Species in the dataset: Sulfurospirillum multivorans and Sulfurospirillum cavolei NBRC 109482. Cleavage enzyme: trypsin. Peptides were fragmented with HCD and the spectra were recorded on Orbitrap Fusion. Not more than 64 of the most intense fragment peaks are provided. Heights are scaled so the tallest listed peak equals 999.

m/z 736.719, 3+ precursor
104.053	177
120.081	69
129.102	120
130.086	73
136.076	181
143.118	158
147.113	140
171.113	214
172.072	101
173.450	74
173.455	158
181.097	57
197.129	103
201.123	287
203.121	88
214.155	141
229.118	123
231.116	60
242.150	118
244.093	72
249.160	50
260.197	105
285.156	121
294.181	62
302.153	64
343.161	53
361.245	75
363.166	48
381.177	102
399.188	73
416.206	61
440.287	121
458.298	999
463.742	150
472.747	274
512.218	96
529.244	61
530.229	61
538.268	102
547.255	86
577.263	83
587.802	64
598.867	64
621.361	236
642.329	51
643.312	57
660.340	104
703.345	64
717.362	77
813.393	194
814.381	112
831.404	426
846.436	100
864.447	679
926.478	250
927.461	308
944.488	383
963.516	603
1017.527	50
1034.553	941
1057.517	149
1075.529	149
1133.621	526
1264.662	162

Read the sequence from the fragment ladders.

With a charge of 3+, the precursor at m/z 736.719 amounts to 2207.135 Da as a neutral molecule.

The y ladder begins at 19.018 (water plus a proton) and is read from the C-terminus:
y1 147.113: +128.095 = K
y2 260.197: +113.084 = L/I
y3 361.245: +101.048 = T
y4 458.298: +97.053 = P
y5 621.361: +163.063 = Y
y7 864.447: +243.086 = a gap that could be D + Q, or E + N, or G + W
y8 963.516: +99.069 = V
y9 1034.553: +71.037 = A
y10 1133.621: +99.068 = V
y11 1264.662: +131.041 = M
Intact peptide (MH+) less the final y ion: 943.48 = an unassigned stretch

With a proton (1.007) as the starting point, the b ladder from the N-terminus reads:
b2 242.150: +241.143 = a gap that could be L/I + Q
b? 547.255: +305.105 = an unassigned stretch
b? 660.340: +113.085 = L/I
b? 717.362: +57.022 = G
b? 831.404: +114.042 = N
b? 944.488: +113.084 = L/I
b? 1075.529: +131.041 = M

What the steps support is [gap 241.143][gap 305.105]LGNLMVAV[gap 243.086]YPTLK; they leave the rest open. L stands for leucine or isoleucine, which have the same mass.

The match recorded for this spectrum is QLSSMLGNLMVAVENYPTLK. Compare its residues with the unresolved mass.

Gap 241.143 -> QL (241.143)
Gap 305.105 -> SSM (305.105)
Gap 243.086 -> EN (243.086)
Total: 2207.133 Da calculated, 2207.135 Da from the precursor.

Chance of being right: 99%
Peak identities: immonium M (104.053) | y1-H2O (129.102) | y1-NH3 (130.086) | immonium Y (136.076) | internal-LG-CO (143.118) | y1 (147.113) | internal-LG (171.113) | internal-GN (172.072) | internal-LS (201.123) | internal-MV-CO (203.121) | a2 (214.155) | internal-VE (229.118) | internal-MV (231.116) | b2 (242.150) | internal-EN (244.093) | y2 (260.197) | internal-LGN (285.156) | internal-MLG (302.153) | internal-VEN (343.161) | y3 (361.245) | b4-NH3 (399.188) | y4-H2O (440.287) | y4 (458.298) | b5-H2O (529.244) | b5-NH3 (530.229) | b5 (547.255) | y5 (621.361) | b6-H2O (642.329) | b6-NH3 (643.312) | b6 (660.340) | b7 (717.362) | b8-H2O (813.393) | b8-NH3 (814.381) | b8 (831.404) | y7-H2O (846.436) | y7 (864.447) | b9-H2O (926.478) | b9-NH3 (927.461) | b9 (944.488) | y8 (963.516) | y9-NH3 (1017.527) | y9 (1034.553) | b10-H2O (1057.517) | b10 (1075.529) | y10 (1133.621) | y11 (1264.662)